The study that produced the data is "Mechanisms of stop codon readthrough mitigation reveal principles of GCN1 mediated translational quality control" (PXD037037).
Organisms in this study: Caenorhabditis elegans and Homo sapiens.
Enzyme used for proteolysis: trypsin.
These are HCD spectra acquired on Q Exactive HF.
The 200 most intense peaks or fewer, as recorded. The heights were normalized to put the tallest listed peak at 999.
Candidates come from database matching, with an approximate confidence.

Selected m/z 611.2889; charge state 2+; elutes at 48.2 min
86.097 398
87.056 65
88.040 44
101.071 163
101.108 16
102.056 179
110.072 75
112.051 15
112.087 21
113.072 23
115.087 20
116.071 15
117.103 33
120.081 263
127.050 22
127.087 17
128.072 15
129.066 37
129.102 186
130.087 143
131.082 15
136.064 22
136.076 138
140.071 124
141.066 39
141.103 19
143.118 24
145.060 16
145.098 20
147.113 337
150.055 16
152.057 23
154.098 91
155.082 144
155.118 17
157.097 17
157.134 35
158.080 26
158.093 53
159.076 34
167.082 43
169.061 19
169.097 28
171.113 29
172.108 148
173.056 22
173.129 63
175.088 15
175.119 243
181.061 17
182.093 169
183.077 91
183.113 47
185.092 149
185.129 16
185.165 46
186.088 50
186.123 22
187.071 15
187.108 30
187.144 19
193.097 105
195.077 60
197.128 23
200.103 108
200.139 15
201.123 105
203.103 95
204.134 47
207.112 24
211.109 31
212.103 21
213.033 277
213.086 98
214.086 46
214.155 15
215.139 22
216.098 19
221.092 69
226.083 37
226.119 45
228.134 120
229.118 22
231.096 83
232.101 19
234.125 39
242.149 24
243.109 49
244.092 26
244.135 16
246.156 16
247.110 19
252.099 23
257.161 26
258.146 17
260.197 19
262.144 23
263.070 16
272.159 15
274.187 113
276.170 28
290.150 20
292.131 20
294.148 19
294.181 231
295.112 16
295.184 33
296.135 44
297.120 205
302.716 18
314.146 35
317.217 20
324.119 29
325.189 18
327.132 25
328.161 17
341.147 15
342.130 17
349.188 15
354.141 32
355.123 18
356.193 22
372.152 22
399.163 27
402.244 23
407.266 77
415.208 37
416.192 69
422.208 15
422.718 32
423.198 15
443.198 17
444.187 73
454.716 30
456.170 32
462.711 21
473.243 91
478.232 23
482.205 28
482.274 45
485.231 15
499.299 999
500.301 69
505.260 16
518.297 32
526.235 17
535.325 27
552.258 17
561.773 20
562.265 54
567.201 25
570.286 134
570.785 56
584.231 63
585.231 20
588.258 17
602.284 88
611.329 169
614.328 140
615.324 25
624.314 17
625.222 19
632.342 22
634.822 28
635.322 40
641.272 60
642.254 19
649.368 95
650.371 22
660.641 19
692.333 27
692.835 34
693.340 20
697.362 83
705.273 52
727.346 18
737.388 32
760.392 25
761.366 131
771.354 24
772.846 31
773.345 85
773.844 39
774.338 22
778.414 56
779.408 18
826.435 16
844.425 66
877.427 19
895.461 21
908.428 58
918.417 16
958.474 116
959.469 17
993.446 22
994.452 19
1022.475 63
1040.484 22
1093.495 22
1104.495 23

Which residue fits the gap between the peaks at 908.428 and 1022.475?
Gap 114.047: asparagine (N), residue mass 114.043.

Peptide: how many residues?
The peptide has 10 residues.

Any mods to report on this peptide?
Affirmative: oxidation on M5.

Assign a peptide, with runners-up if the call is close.
QANFM[+15.9949]DPQVR
Confidence in the match: firm

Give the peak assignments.
* 175.119 = y1
* 274.187 = y2
* 402.244 = y3
* 499.299 = y4
* 614.328 = y5
* 761.366 = y6
* 908.428 = y7
* 454.716 = y7++
* 1022.475 = y8
* 200.103 = b2
* 314.146 = b3
* 158.093 = y1-NH3
* 257.161 = y2-NH3
* 482.274 = y4-NH3
* 697.362 = y6-CH4SO
* 422.718 = y7-CH4SO++
* 958.474 = y8-CH4SO
* 182.093 = b2-H2O
* 183.077 = b2-NH3
* 296.135 = b3-H2O
* 297.120 = b3-NH3
* 444.187 = b4-NH3
* 705.273 = b6-H2O
* 101.071 = a1
* 172.108 = a2
* 602.284 = parent-H2O++
* 325.189 = internal PQV
* 341.147 = internal DPQ
* 87.056 = immonium N
* 88.040 = immonium D
* 112.087 = immonium R-NH3
* 120.081 = immonium F
* 500.301 = y4 M+1
* 959.469 = y8-CH4SO M+1

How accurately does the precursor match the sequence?
The deviation from the calculated m/z of 611.2877 is +2.0 ppm.

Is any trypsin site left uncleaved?
Count: 0.